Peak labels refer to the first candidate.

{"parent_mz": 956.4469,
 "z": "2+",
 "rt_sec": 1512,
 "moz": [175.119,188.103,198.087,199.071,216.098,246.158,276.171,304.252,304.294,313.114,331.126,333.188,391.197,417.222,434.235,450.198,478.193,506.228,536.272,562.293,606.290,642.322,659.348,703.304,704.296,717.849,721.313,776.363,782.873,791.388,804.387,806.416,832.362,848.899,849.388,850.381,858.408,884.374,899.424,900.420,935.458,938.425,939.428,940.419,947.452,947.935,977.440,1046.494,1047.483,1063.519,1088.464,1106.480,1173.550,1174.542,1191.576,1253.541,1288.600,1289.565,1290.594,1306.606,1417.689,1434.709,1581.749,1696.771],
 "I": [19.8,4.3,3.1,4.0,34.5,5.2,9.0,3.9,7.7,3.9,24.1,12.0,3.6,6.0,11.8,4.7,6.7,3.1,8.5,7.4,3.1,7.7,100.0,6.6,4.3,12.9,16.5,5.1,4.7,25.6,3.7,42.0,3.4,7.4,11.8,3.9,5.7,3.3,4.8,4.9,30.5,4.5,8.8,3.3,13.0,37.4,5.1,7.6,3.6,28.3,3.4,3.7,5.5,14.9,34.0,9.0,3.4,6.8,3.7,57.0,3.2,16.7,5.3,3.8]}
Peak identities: y6+ (659.348); y11+ (1306.606); y7+ (806.416); precursor-NH3++ (947.935); b2+ (216.098); y10+ (1191.576); y8+ (935.458); y9+ (1063.519); y13++ (791.388); b3+ (331.126); y1+ (175.119); y12+ (1434.709); b6+ (721.313); y10-NH3+ (1174.542); precursor-H2O++ (947.452); y12++ (717.849); y3+ (333.188); y4+ (434.235); b10+ (1253.541); int(FK) (276.171); y6-NH3+ (642.322); y9-NH3+ (1046.494); y5+ (562.293); y14++ (848.899); y11-NH3+ (1289.565); b4+ (478.193); b6-H2O+ (703.304); y10-H2O+ (1173.550); y13+ (1581.749); y2+ (246.158); b8+ (977.440); y15++ (899.424); a4+ (450.198); y13-NH3++ (782.873); b6-NH3+ (704.296); a2+ (188.103); b2-NH3+ (199.071); b3-H2O+ (313.114); y14+ (1696.771); b9+ (1106.480); int(DFK) (391.197); b9-H2O+ (1088.464); y11-H2O+ (1288.600); y12-NH3+ (1417.689); b2-H2O+ (198.087); int(DFKD) (506.228); b5+ (606.290)
Match: NTDFKDQQEFPQTSAR - 99%
Chemical formula: C81H122N24O30
Calculated monoisotopic mass: 1910.8759 Da
Explained intensity: 88%
Taxon: Toxoplasma gondii
Observed mass: 1910.879 Da
Order taken from the database: none

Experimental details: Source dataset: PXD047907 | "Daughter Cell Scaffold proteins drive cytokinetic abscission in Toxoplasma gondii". Source species: Toxoplasma gondii GT1. Recorded for this sample: material: tachyzoites. The enzyme used for digestion was trypsin. Mass spectrometer used: Q Exactive.